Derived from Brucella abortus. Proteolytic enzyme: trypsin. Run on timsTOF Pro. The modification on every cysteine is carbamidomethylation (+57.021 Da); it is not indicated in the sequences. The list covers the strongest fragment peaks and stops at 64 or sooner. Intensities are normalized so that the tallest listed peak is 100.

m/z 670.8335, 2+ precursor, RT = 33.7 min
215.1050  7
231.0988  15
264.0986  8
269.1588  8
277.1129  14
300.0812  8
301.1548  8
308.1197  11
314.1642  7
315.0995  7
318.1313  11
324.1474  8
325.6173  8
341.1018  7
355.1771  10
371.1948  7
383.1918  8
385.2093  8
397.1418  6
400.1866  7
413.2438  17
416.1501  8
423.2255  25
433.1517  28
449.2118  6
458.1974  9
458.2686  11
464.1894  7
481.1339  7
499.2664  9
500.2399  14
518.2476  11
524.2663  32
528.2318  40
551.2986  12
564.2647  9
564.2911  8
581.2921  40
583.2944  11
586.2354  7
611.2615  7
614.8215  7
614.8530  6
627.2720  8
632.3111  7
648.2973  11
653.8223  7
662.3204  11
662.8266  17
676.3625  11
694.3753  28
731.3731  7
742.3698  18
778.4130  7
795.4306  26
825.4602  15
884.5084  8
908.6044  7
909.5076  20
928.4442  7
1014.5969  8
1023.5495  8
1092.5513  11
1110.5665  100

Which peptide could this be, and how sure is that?
* TESDLTLGTFEK: very strong, 99%

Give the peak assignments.
423.23 y3
524.27 y4
581.29 y5
694.38 y6
795.43 y7
1023.55 y9
1110.57 y10
231.10 b2
318.13 b3
433.15 b4
564.26 y5-NH3
676.36 y6-H2O
778.41 y7-NH3
1092.55 y10-H2O
528.23 b5-H2O
742.37 b7-H2O
662.32 p-NH3²⁺
662.83 p-NH3²⁺ M+1